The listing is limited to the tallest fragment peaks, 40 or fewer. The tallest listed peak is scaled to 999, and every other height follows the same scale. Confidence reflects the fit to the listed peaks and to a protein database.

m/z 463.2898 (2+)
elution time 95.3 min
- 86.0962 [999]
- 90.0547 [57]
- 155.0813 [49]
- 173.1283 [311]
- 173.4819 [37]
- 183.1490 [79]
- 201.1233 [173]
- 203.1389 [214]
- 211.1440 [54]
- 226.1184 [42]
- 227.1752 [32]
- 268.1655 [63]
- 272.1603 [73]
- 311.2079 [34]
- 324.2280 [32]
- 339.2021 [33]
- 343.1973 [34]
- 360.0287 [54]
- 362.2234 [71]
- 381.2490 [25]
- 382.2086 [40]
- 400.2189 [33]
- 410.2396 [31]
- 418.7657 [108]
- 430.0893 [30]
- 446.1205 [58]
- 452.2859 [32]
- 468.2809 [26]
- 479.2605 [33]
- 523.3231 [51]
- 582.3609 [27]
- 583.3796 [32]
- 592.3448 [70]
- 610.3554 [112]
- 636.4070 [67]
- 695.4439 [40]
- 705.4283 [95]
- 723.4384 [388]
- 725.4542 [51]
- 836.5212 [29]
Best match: SLAAGPLLLA
Match confidence: 99%
Theoretical neutral mass: 924.5644 Da
Cleavages seen: 7 of 9
Source protein: Alkaline phosphatase, tissue-nonspecific isozyme (ALPL, P05186)
Species: Homo sapiens
Measured neutral mass: 924.565 Da
Order taken from the database: S1-L2, P6-L7
Marked peaks: 90.0547 is y1, 203.1389 is y2, 583.3796 is y6, 725.4542 is y8, 201.1233 is b2, 272.1603 is b3, 343.1973 is b4, 400.2189 is b5, 610.3554 is b7, 723.4384 is b8, 836.5212 is b9, 382.2086 is b5-H2O, 479.2605 is b6-H2O, 592.3448 is b7-H2O, 705.4283 is b8-H2O, 173.1283 is a2, 582.3609 is a7, 695.4439 is a8, 155.0813 is int(GP), 183.1490 is int(PL-CO), 211.1440 is int(PL), 226.1184 is int(AGP), 227.1752 is int(LL), 268.1655 is int(GPL), 324.2280 is int(PLL), 339.2021 is int(AGPL), 381.2490 is int(GPLL), 86.0962 is imm L/I

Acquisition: Biological source: Homo sapiens. Recorded for this sample: run type: fraction series; strain: SK-N-MC expressing HLA-A*02:01; material: cells; health: Ewing sarcoma; treatment: interferon gamma; dose: 100 IU/mL; time: 24 h; extract: HLA class I peptides (bb7.2 immunoprecipitation); fraction: 9. The peptides were measured without protease digestion. Peptides were fragmented with HCD and the spectra were recorded on Orbitrap Fusion.